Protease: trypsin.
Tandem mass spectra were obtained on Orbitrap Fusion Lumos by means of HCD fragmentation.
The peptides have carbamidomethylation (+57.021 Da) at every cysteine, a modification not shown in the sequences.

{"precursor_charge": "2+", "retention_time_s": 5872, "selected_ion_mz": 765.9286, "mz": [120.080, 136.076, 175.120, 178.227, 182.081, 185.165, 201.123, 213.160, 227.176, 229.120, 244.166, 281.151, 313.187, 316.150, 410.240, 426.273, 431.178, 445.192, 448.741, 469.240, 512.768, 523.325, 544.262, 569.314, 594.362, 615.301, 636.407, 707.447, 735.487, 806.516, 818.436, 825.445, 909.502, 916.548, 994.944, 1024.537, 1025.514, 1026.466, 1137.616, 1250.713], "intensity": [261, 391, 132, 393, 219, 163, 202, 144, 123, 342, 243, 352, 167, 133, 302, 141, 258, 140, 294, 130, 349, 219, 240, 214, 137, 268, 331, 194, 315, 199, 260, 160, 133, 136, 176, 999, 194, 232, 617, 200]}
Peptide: VESDIAPIAQLLVY, 99%
PTMs: none | Error: +5.6 ppm | Intensity explained: 62%
Peak labels:
* 182.081 = y1
* 281.151 = y2
* 916.548 = y8
* 229.120 = b2
* 316.150 = b3
* 431.178 = b4
* 544.262 = b5
* 615.301 = b6
* 825.445 = b8
* 1024.537 = b10
* 1137.616 = b11
* 1250.713 = b12
* 201.123 = a2
* 185.165 = internal-LV-CO
* 213.160 = internal-LV
* 227.176 = internal-LL
* 313.187 = internal-IAQ
* 410.240 = internal-PIAQ
* 426.273 = internal-IAQL
* 445.192 = internal-ESDI
* 523.325 = internal-PIAQL
* 636.407 = internal-PIAQLL
* 136.076 = imm. Y